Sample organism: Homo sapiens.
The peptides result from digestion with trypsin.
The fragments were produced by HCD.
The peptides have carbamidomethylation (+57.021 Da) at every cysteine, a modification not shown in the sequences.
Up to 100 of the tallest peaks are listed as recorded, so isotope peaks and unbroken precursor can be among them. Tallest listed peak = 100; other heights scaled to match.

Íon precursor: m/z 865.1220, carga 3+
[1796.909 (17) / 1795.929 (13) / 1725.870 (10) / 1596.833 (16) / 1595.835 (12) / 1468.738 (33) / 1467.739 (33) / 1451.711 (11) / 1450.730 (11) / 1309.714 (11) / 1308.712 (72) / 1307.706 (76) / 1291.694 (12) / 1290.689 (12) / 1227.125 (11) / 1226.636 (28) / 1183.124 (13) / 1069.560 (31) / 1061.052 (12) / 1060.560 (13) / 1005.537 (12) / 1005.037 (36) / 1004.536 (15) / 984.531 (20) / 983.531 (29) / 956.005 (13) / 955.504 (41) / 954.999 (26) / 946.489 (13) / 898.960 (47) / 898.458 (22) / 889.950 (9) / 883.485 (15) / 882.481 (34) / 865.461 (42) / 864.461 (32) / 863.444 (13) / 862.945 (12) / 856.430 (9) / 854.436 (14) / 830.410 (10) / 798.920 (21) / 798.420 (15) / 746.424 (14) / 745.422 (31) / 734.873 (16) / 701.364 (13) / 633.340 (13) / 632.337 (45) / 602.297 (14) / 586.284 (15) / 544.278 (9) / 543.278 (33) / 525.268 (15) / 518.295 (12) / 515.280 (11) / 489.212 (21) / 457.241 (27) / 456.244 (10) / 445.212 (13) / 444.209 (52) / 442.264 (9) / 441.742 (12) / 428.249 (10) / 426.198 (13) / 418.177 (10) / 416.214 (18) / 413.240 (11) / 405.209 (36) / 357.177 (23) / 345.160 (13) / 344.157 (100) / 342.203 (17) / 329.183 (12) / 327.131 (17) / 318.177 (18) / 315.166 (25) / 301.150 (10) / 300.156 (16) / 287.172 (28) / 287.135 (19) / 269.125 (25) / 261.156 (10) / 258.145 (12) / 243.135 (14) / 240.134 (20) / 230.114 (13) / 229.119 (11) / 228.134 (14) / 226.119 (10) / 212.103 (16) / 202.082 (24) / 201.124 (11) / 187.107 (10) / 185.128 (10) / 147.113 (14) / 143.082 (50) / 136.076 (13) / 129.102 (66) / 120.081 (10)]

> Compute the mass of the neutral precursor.
It comes to 2592.344 Da, via (m/z − 1.00728) × 3.

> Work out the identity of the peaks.
y1-H2O at 129.102, b1 at 143.082, y1 at 147.113, internal-LA at 185.128, internal-LS at 201.124, internal-SGG at 202.082, b2-H2O at 212.103, internal-NL at 228.134, internal-EV at 229.119, b2 at 230.114, internal-EK-H2O at 240.134, internal-LE at 243.135, internal-EK at 258.145, y2 at 261.156, b3-H2O at 269.125, b3 at 287.135, internal-GLE at 300.156, y3-NH3 at 301.150, internal-NLS at 315.166, y3 at 318.177, internal-AEK at 329.183, internal-LEV at 342.203, b4 at 344.157, b4 isotope at 345.160, internal-GGLE at 357.177, y4 at 405.209, internal-EVLA at 413.240, internal-EKC at 418.177, internal-LNLS at 428.249, y8^2 at 441.742, internal-LAEK at 442.264, b5 at 457.241, internal-AEKC at 489.212, y5 at 518.295, b6 at 586.284, y6 at 632.337, y6 isotope at 633.340, y7 at 745.422, y7 isotope at 746.424, y14^2 at 798.420, y14^2 isotope at 798.920, y15-NH3^2 at 854.436, y15^2 at 862.945, y15^2 isotope at 863.444, y8 at 882.481, y8 isotope at 883.485, y16-NH3^2 at 889.950, y16^2 at 898.458, y17-NH3^2 at 946.489, y17^2 at 954.999, y17^2 isotope at 955.504, y17^2 2nd isotope at 956.005, y9 at 983.531, y9 isotope at 984.531, y18^2 at 1004.536, y12-NH3 at 1290.689, y12-NH3 isotope at 1291.694, y12 at 1307.706, y12 isotope at 1308.712, y12 2nd isotope at 1309.714, y13 at 1467.739, y13 isotope at 1468.738, y14 at 1595.835, y14 isotope at 1596.833

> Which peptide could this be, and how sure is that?
[+43.0058]-VSGGLEVLAEKCPNLTHLNLSGNK 99%

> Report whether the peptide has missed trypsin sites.
Cleavage did not occur after K11; the total is 1.

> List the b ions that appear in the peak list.
b1, b2, b3, b4, b5 and b6.

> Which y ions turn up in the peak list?
y1, y2, y3, y4, y5, y6, y7, y8, y9, y12, y13, y14, y15, y16, y17 and y18.

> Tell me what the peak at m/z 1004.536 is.
What appears at m/z 1004.536 is y18^2, namely the last 18 residues (VLAEKCPNLTHLNLSGNK), charge 2+.